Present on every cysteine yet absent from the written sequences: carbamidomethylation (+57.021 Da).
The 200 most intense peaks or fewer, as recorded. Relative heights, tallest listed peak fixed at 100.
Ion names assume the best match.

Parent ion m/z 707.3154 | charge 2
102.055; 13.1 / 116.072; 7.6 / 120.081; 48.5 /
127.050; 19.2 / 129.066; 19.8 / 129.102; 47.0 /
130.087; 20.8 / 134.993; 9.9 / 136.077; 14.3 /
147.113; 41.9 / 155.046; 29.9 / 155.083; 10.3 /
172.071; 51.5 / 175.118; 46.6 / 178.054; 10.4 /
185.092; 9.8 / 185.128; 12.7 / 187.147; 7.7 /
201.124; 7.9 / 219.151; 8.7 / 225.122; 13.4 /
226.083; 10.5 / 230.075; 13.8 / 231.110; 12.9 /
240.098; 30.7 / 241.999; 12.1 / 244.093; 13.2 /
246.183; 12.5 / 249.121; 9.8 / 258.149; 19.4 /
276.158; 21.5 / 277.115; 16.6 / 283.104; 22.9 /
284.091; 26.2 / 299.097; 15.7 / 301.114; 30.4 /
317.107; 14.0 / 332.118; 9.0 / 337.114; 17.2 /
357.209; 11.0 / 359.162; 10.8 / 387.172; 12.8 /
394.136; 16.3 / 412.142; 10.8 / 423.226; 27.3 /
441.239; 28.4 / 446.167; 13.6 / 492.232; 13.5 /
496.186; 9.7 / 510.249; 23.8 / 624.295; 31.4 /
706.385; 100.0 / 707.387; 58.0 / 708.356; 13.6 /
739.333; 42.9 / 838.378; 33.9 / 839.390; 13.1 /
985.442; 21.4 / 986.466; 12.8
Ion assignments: 147.113 y1, 276.158 y2, 423.226 y3, 510.249 y4, 624.295 y5, 739.333 y6, 838.378 y7, 985.442 y8, 172.071 b2, 301.114 b3, 129.102 y1-18, 130.087 y1-17, 258.149 y2-18, 492.232 y4-18, 155.046 b2-17, 283.104 b3-18, 284.091 b3-17, 412.142 b4-17, 226.083 int NE-18, 230.075 int DN, 244.093 int NE, 249.121 int FE-28, 277.115 int FE, 299.097 int DNS-18, 317.107 int DNS, 102.055 immonium E, 120.081 immonium F, 839.390 y7 13C
Proposed peptide: GNEQFVDNSFEK, 0.99
Modifications: none | Monoisotopic mass: 1412.6208 Da | Precursor mass error: -3.2 ppm | Intensity explained: 54% | Observed mass: 1412.616 Da | Order not fixed by the main ion series: G1-N2

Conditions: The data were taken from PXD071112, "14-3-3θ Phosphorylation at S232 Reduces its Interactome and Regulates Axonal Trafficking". Organism(s): Mus musculus. Recorded for this sample: material: cerebral cortex; genotype: 14-3-3θ S232A knock-in; sex: male; time: 3 months of age; extract: anti-14-3-3θ immunoprecipitation. The proteins had been digested by trypsin. Setup: LTQ Orbitrap Velos, HCD.